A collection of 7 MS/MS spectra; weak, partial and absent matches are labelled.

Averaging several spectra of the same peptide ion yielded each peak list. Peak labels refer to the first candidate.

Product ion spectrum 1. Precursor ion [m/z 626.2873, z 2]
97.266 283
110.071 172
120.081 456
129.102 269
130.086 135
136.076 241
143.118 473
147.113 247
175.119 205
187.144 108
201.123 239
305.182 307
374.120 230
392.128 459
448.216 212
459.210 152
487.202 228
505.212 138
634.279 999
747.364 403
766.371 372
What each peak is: 175.119 = y1+, 448.216 = y4+, 634.279 = y6+, 747.364 = y7+, 392.128 = b3+, 505.212 = b4+, 374.120 = b3-H2O+, 487.202 = b4-H2O+, 120.081 = imm(F)
Sequences that fit:
1) C[Pyro-carbamidomethyl]FTLIGESGER	99%

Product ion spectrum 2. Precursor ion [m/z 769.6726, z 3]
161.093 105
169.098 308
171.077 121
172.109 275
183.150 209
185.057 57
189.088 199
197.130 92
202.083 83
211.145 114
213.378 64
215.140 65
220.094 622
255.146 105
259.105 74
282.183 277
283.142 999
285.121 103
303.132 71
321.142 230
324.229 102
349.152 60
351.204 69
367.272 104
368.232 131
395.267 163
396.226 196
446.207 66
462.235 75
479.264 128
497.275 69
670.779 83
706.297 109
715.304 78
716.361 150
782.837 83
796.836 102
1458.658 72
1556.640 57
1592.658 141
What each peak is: 169.098 = b2+, 282.183 = b3+, 395.267 = b4+, 367.272 = a4+
Sequences that fit:
1) APILSDSSC[Carbamidomethyl]KSAYPGQITS[Phospho]NM	20%
2) APILSDSSC[Carbamidomethyl]KSAYPGQIT[Phospho]SNM	10%
3) APILSDSSC[Carbamidomethyl]KS[Phospho]AYPGQITSNM	5%
4) APILSDSSC[Carbamidomethyl]KSAY[Phospho]PGQITSNM	5%
5) something unlisted	60%
Too few site-determining ions to place the modification firmly.

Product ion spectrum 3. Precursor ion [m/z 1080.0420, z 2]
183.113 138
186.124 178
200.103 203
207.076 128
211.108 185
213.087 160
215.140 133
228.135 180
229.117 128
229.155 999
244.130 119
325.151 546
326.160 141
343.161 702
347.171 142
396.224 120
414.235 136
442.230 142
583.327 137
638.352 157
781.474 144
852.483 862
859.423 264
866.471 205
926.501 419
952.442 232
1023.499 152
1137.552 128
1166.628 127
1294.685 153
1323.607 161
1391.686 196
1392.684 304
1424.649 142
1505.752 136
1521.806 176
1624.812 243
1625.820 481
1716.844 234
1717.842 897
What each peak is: 1166.628 = y9+, 1294.685 = y10+, 1521.806 = y12+, 200.103 = b2+, 347.171 = b3+
Sequences that fit:
1) AQFYQNLQN[Deamidated]YLETELKR	90%

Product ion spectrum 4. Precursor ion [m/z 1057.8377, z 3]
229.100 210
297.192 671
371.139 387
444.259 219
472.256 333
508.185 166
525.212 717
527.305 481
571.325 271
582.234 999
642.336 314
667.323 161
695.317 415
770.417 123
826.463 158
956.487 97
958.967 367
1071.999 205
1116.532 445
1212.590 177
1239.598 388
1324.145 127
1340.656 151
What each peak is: 527.305 = y4+, 642.336 = y5+, 1212.590 = y10+, 1340.656 = y11+, 958.967 = y16++, 1324.145 = y23++, 371.139 = b3+, 525.212 = b5+, 582.234 = b6+, 695.317 = b7+, 1071.999 = y18-NH3++, 508.185 = b5-NH3+, 229.100 = a2+, 667.323 = a7+, 472.256 = int. PGGIF, 571.325 = int. PGGIFV
Sequences that fit:
1) C[Pyro-carbamidomethyl]LNPGGIFVAQN[Deamidated]GVC[Carbamidomethyl]FLQQEEAIDSHRK	90%

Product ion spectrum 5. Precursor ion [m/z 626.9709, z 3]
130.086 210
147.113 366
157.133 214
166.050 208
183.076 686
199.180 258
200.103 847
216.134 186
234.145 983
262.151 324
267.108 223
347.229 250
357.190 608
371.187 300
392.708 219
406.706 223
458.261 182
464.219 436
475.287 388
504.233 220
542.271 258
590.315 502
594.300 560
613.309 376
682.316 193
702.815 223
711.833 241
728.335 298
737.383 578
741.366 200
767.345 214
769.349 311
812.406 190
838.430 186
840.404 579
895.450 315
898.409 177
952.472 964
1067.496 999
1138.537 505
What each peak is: 147.113 = y1+, 234.145 = y2+, 347.229 = y3+, 475.287 = y4+, 590.315 = y5+, 737.383 = y6+, 838.430 = y7+, 895.450 = y8+, 952.472 = y9+, 1067.496 = y10+, 1138.537 = y11+, 711.833 = y13++, 840.404 = y15++, 200.103 = b2+, 594.300 = b5+, 741.366 = b6+, 371.187 = b6++, 812.406 = b7+, 406.706 = b7++, 464.219 = b8++, 702.815 = b13++, 130.086 = y1-NH3+, 216.134 = y2-H2O+, 458.261 = y4-NH3+, 767.345 = y14-H2O++, 183.076 = b2-NH3+, 267.108 = int. EH, 542.271 = int. KEHF
Sequences that fit:
1) AQKEHFAN[Deamidated]GGTFDQISK	99%

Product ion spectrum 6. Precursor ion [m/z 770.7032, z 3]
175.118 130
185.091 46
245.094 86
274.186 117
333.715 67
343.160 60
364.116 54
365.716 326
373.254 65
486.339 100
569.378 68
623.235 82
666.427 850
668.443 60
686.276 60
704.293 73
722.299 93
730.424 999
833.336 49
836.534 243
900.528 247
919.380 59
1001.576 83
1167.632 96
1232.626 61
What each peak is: 175.118 = y1+, 274.186 = y2+, 373.254 = y3+, 486.339 = y4+, 730.424 = y6+, 365.716 = y6++, 900.528 = y8+, 1001.576 = y9+, 623.235 = b6+, 722.299 = b7+, 569.378 = y5-CH4SO+, 666.427 = y6-CH4SO+, 333.715 = y6-CH4SO++, 836.534 = y8-CH4SO+, 1167.632 = y11-CH4SO+, 343.160 = b4-H2O+, 704.293 = b7-H2O+, 833.336 = b8-NH3+, 919.380 = b9-H2O+, 245.094 = int. PM[Oxidation], 364.116 = int. TM[Oxidation]D
Sequences that fit:
1) ASTTM[Oxidation]DVQSAADDTGLPM[Oxidation]LVVR	90%

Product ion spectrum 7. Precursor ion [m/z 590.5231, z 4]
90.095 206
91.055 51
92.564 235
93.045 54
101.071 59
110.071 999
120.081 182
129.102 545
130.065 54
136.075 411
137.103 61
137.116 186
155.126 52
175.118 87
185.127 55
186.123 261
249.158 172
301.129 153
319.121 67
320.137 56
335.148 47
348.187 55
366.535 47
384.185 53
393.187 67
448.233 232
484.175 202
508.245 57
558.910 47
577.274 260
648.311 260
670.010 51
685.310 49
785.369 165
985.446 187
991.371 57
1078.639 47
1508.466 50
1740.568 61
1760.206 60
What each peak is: 175.118 = y1+, 335.148 = y3+, 448.233 = y4+, 577.274 = y5+, 648.311 = y6+, 785.369 = y7+, 393.187 = y7++, 985.446 = y9+, 484.175 = b3+, 991.371 = b7+, 384.185 = y7-H2O++, 319.121 = a2+, 186.123 = int. GK, 301.129 = int. HY, 101.071 = imm(Q), 110.071 = imm(H), 136.075 = imm(Y)
Sequences that fit:
1) C[Carbamidomethyl]WHYTQDVGKVAEHAEICGR	90%

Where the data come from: Organism of origin: Escherichia coli. Dissociation method: HCD.